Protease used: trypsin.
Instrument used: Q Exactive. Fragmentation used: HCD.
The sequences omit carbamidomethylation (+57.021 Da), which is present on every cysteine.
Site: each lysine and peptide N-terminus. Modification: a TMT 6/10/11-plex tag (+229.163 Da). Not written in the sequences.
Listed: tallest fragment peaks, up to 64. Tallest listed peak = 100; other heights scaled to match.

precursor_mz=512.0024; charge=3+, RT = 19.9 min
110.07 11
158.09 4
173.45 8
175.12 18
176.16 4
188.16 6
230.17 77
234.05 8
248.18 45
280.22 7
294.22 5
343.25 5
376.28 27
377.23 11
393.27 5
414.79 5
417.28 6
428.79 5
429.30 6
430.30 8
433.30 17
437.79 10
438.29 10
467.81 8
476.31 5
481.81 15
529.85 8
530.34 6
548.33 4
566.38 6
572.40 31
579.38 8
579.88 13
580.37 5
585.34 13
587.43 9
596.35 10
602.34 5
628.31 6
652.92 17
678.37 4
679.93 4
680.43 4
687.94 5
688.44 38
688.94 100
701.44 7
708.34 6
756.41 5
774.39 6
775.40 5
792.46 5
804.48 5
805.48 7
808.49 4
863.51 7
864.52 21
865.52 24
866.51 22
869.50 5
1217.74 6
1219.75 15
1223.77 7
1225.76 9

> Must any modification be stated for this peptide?
No, there is none to report.

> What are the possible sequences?
FVKEPVK
Chance of being right: 99%

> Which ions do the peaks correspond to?
intact tag 230.17 | y_3 572.40 | y_1 376.28 | b_4++ 481.81 | b_6++ 579.88 | b_1 377.23 | y_6++ 579.38 | y_5++ 529.85 | y_4 701.44 | b_5++ 530.34 | b_3++ 417.28 | b_2 476.31

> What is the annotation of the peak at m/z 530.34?
It is b_5++ at m/z 530.34: the first 5 residues (FVKEP), charge 2+.

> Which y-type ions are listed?
y1, y3, y4, y5 and y6.